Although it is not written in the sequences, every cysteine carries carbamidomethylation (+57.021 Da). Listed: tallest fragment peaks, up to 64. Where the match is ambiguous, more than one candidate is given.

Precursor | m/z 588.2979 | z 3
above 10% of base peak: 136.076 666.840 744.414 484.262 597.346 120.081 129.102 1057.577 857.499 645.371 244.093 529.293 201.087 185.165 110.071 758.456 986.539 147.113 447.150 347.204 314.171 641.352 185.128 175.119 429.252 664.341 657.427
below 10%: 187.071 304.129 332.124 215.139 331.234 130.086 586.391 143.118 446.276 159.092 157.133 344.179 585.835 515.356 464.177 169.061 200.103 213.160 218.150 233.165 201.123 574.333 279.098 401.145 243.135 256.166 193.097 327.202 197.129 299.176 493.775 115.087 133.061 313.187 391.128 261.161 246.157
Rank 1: EGYDQIAELFLHTAR
Certainty: 99%
PTMs: none
Error: +1.9 ppm
Share of listed intensity explained: 64%
Cleavages seen: 11 of 14
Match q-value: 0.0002
Measured neutral mass: 1761.872 Da
Residues the ladder does not order: E1-G2, Y3-Q5
What each peak is: Imm-H = 110.071; Imm-F = 120.081; Imm-Y = 136.076; int IA-CO = 157.133; b(2)-H2O+ = 169.061; y(1)+ = 175.119; int IA = 185.128; b(2)+ = 187.071; int AE = 201.087; int EL-CO = 215.139; int LF-CO = 233.165; int EL = 243.135; int DQ = 244.093; y(2)+ = 246.157; int LF = 261.161; int YD = 279.098; y(5)++ = 299.176; int QIA = 313.187; int IAE = 314.171; b(3)-H2O+ = 332.124; y(3)+ = 347.204; y(7)++ = 429.252; b(4)-H2O+ = 447.150; int GYDQ = 464.177; y(4)+ = 484.262; y(8)++ = 493.775; y(9)++ = 529.293; y(10)++ = 585.835; y(5)+ = 597.346; y(11)-NH3++ = 641.352; y(6)+ = 744.414; y(7)+ = 857.499; y(8)+ = 986.539; y(9)+ = 1057.577

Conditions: The proteins were cleaved with trypsin. Precursors were fragmented using HCD; instrument: Orbitrap Exploris 480.